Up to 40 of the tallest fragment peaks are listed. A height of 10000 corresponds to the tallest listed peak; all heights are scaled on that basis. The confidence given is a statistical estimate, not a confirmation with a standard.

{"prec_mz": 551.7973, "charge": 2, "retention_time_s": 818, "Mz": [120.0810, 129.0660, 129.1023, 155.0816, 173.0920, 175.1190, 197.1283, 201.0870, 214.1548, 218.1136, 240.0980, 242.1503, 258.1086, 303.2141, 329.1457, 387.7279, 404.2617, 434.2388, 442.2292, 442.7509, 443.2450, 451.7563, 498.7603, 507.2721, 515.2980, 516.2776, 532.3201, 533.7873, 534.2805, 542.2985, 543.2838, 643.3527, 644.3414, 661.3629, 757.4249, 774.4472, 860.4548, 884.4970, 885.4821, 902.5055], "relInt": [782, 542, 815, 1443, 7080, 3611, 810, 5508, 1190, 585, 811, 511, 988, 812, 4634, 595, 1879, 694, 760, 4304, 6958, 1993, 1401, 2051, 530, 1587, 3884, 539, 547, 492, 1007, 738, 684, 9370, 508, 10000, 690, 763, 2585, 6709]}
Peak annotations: {"774.4472": "y7", "661.3629": "y6", "173.0920": "a2", "443.2450": "y8-17^2+", "902.5055": "y8", "201.0870": "b2", "329.1457": "b3", "442.7509": "b8^2+", "885.4821": "y8-17", "507.2721": "b9^2+", "451.7563": "y8^2+", "498.7603": "b9-17^2+", "214.1548": "int(QL-28)", "543.2838": "precursor-17^2+", "884.4970": "b8", "442.2292": "b4", "643.3527": "y6-18", "434.2388": "b8-17^2+", "644.3414": "y6-17", "387.7279": "y7^2+", "242.1503": "int(QL)", "757.4249": "y7-17"}
Assignment: EAQLSKAREA - likely, 75% or AEQLSKAREA - unlikely, 20%

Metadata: Conditions of this sample: strain: H9c2. The digest was prepared with trypsin. Fragmentation used: HCD.